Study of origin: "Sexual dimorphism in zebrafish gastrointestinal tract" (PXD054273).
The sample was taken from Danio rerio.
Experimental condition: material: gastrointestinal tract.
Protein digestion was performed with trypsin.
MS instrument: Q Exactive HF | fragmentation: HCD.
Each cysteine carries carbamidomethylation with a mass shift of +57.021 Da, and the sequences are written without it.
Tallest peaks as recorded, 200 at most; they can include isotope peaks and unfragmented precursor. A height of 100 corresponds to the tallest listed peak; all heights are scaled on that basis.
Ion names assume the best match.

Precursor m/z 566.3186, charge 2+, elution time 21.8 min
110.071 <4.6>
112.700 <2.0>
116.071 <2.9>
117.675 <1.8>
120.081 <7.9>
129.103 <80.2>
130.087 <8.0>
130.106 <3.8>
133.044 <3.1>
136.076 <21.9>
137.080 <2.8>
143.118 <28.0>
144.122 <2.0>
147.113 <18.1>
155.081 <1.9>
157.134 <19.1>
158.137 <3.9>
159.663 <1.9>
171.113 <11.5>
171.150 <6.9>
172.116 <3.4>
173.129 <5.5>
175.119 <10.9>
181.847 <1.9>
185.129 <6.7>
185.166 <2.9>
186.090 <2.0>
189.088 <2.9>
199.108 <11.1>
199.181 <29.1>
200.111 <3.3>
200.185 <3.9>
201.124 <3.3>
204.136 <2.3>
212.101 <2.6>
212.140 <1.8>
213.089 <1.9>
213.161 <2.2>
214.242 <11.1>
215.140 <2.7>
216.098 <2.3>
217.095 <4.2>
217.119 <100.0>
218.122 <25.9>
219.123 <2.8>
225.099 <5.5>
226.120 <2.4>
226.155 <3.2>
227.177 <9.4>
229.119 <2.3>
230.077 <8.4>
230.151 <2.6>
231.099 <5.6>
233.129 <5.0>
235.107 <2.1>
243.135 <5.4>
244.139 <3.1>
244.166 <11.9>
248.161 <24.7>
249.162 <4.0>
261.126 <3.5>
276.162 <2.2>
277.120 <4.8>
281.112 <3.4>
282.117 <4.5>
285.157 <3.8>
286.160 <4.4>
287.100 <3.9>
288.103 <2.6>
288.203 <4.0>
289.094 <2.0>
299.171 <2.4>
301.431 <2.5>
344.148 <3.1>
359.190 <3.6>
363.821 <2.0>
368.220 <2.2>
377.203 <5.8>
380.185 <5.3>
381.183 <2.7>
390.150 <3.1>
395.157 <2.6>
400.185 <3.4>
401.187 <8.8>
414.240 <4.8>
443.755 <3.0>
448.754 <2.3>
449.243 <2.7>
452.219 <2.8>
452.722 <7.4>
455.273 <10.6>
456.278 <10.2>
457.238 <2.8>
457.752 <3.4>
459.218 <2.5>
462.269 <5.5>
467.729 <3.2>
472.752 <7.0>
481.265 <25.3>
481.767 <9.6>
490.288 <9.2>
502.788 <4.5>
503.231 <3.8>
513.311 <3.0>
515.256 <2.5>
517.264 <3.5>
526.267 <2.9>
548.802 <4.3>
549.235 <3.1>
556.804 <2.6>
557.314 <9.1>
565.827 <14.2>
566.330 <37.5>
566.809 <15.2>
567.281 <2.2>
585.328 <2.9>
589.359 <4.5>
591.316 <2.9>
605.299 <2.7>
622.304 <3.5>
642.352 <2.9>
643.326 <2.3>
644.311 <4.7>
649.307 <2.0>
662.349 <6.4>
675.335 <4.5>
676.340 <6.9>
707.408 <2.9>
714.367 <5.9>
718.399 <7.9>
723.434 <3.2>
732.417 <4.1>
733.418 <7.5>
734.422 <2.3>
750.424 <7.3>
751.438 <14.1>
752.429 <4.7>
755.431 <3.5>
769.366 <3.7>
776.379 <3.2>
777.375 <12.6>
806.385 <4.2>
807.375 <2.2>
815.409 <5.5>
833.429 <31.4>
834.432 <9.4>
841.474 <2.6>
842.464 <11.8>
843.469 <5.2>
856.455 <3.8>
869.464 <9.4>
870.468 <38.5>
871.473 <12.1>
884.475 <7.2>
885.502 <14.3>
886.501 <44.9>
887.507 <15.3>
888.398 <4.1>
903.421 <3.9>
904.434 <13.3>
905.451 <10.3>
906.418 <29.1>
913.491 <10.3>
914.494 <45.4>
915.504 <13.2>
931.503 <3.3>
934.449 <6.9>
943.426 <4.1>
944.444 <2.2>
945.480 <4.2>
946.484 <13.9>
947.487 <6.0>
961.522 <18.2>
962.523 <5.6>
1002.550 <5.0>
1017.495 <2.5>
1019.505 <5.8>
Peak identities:
- y1, 147.11
- y2, 248.16
- y3, 377.20
- y4, 490.29
- y5, 589.36
- y6, 718.40
- y7, 833.43
- y8, 961.52
- y8^2+, 481.27
- b2, 171.11
- b4, 414.24
- b6, 642.35
- b7, 755.43
- b8, 884.48
- y1-H2O, 129.10
- y1-NH3, 130.09
- y2-H2O, 230.15
- y3-H2O, 359.19
- y7-H2O, 815.41
- y8-NH3^2+, 472.75
- a2, 143.12
- parent-H2O^2+, 557.31
- internal-DEV, 344.15
- y1-H2O isotope, 130.11
- a2 isotope, 144.12
- b2 isotope, 172.12
- y2 isotope, 249.16
- y8^2+ isotope, 481.77
- y7 isotope, 834.43
- y8 isotope, 962.52
Sequence: GLKDEVLETK (prob. 0.99)
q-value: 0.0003; Source protein: Poly [ADP-ribose] polymerase (parp14rs1, B0UYL3); Observed mass: 1130.623 Da